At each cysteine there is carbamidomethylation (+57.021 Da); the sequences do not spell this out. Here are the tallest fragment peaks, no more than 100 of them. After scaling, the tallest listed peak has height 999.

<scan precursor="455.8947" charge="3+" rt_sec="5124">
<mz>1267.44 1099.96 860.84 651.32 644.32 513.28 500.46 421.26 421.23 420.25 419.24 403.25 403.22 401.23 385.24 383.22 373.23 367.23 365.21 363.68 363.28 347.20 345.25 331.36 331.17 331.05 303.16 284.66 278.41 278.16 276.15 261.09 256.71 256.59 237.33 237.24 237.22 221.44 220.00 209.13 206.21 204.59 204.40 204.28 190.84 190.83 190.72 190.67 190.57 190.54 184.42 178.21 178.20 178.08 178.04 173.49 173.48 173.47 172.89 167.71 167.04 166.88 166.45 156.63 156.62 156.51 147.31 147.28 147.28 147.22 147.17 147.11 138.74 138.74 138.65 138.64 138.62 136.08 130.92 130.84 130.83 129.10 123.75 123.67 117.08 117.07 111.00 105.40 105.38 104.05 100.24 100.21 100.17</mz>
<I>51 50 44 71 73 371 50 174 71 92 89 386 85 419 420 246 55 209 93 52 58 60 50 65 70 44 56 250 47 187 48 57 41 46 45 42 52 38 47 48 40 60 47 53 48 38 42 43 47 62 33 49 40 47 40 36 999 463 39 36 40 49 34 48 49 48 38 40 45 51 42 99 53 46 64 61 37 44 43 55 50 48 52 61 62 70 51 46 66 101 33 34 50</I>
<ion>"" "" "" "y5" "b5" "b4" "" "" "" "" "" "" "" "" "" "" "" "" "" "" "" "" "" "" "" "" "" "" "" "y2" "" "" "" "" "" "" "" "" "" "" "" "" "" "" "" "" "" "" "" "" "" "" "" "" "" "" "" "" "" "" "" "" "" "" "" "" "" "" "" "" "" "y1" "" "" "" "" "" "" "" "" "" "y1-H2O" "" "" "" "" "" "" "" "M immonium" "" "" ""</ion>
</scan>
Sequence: IRQDMAEMIMK (fairly confident)
Modifications: none; Elemental formula: C56H100N16O17S3; Precursor mass error: +0.6 ppm; Bonds covered: 5 of 10; Source protein: Outer membrane protein OmpH, putative (DVU_2370, Q729I1); Location: 117-127; Organism: Nitratidesulfovibrio vulgaris; Order not fixed by the main ion series: I1-D4, E7-I9

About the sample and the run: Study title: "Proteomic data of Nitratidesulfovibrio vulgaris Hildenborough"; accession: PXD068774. The origin of the sample is Nitratidesulfovibrio vulgaris str. Hildenborough. Recorded for this sample: strain: Hildenborough DSM 644; material: whole cell pellet; treatment: no sulfamethoxazole; dose: 0 µM; medium: hydrogen, acetate, sulfate; time: day 31, late stationary phase; extract: tryptic digest of crude extract. The proteins underwent trypsin digestion. The peptide ions were fragmented by HCD; the mass spectrometer was Orbitrap Fusion.